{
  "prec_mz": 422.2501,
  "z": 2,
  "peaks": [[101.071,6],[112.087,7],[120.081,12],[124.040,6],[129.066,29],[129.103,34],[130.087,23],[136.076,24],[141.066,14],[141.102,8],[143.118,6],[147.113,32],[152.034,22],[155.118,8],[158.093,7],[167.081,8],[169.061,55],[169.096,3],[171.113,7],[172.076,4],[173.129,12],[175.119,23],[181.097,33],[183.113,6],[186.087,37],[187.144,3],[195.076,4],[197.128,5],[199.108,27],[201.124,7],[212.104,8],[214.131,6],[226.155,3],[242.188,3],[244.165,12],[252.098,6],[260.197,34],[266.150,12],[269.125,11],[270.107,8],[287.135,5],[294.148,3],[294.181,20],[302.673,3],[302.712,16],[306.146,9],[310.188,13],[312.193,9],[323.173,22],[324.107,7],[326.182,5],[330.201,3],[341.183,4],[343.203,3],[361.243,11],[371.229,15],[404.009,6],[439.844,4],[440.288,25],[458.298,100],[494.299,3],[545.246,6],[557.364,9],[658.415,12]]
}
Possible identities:
1) GQTVPTIK (confident)
Modified residues: none
Formula: C37H66N10O12
Species: Neurospora crassa
Order not fixed by the main ion series: G1-Q2
Matched peaks: immonium Q at 101.07, y1-H2O+ at 129.10, y1-NH3+ at 130.09, y1+ at 147.11, a2+ at 158.09, b2-NH3+ at 169.06, internal PT-CO at 171.11, internal TV-CO at 173.13, internal PT-H2O at 181.10, internal TV-H2O at 183.11, b2+ at 186.09, internal VP at 197.13, internal PT at 199.11, internal TV at 201.12, y2-H2O+ at 242.19, y2+ at 260.20, b3-H2O+ at 269.13, b3-NH3+ at 270.11, b3+ at 287.14, internal PTI-H2O at 294.18, internal PTI at 312.19, y3+ at 361.24, y4-H2O+ at 440.29, y4+ at 458.30, y5+ at 557.36, y6+ at 658.42

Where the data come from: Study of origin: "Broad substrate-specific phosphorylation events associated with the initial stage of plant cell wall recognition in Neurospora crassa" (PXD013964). The sample was taken from Neurospora crassa. Sample details: strain: FGSC 2489; genotype: wild type; medium: Vogel's salts, pre-grown on 2% sucrose; treatment: glucomannodextrins; dose: 2 mM; time: 2 minute; extract: IMAC phosphopeptide enrichment. Proteolysis was carried out with trypsin. Spectra from Q Exactive.